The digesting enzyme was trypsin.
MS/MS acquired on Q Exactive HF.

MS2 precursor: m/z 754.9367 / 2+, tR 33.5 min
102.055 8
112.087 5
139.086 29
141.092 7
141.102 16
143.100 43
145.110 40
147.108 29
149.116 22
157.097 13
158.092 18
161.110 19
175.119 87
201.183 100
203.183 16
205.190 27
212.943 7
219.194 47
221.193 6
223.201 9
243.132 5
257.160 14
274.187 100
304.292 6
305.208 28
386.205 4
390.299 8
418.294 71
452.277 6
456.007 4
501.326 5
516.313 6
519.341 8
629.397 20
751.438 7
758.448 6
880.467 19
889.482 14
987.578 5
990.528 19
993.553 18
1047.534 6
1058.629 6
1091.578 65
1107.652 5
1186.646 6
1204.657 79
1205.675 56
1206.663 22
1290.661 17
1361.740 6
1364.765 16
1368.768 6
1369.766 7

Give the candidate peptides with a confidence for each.
[+304.2054]-LTTMELLEVR [very high, 99%]

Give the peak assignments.
imm. E 102.055, imm. R-NH3 112.087, y1-NH3 158.092, y1 175.119, internal EL 243.132, y2-NH3 257.160, y2 274.187, y3-NH3 386.205, a1 390.299, b1 418.294, b2-H2O 501.326, y4 516.313, b2 519.341, y5 629.397, b4 751.438, y6 758.448, b5 880.467, y7 889.482, y8 990.528, b6 993.553, y9 1091.578

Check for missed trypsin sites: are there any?
The peptide contains none.

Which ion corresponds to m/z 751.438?
What appears at m/z 751.438 is b4, namely the first 4 residues (LTTM), charge 1+.